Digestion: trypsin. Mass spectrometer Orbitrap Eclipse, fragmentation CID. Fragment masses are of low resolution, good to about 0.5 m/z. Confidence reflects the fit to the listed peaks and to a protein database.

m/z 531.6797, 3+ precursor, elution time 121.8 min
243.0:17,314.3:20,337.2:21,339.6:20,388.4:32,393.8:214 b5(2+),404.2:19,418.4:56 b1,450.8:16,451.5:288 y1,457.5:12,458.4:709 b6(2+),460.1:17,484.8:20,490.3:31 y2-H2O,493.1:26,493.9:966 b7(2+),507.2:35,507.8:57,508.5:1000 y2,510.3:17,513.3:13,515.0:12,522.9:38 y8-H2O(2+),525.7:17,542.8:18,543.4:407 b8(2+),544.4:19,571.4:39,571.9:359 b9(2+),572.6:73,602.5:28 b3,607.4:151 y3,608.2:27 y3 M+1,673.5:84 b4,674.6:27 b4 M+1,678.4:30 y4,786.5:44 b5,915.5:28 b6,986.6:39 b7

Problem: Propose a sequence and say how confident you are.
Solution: (tmtpro)-ILAALEAVGK(tmtpro)
Posterior probability: 99%
Alternatives: none found

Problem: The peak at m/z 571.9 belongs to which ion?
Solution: m/z 571.9, ion b9(2+), the first 9 residues (ILAALEAVG), charge 2+.

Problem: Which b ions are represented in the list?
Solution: b1, b3, b4, b5, b6, b7, b8 and b9.

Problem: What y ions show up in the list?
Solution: y1, y2, y3 and y4.

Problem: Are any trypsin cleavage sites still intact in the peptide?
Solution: No, none.